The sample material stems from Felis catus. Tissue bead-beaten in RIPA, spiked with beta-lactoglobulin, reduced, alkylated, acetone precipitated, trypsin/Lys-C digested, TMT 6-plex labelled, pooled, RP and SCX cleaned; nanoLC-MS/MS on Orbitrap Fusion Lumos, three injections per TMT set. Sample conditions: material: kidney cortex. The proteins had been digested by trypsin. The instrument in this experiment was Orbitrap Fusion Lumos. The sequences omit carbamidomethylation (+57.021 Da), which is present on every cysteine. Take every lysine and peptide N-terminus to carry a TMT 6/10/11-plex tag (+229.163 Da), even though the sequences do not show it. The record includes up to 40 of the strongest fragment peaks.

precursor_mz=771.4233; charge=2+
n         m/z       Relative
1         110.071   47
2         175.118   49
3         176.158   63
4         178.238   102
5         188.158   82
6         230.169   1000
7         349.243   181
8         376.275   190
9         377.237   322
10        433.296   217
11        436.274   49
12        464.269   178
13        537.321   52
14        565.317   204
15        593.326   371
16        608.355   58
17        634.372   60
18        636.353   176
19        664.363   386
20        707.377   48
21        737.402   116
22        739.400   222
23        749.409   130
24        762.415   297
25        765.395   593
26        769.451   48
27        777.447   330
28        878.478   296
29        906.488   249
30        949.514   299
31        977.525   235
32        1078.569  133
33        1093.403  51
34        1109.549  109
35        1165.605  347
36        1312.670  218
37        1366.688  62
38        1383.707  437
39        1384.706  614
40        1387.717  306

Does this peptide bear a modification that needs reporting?
No modifications to list.

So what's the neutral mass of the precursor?
Computed: 1540.832 Da. Method: (m/z − 1.00728) × 2.

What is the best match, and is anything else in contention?
FSTAELACGK
ID confidence: very strong

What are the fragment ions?
230.17 [whole tag] | 349.24 [a1] | 376.28 [y1] | 377.24 [b1] | 433.30 [y2] | 436.27 [a2] | 464.27 [b2] | 537.32 [a3] | 565.32 [b3] | 593.33 [y3] | 608.36 [a4] | 636.35 [b4] | 664.36 [y4] | 737.40 [a5] | 762.42 [precursor-18^2] | 765.40 [b5] | 777.45 [y5] | 878.48 [b6] | 906.49 [y6] | 949.51 [b7] | 977.53 [y7] | 1078.57 [y8] | 1109.55 [b8] | 1165.61 [y9]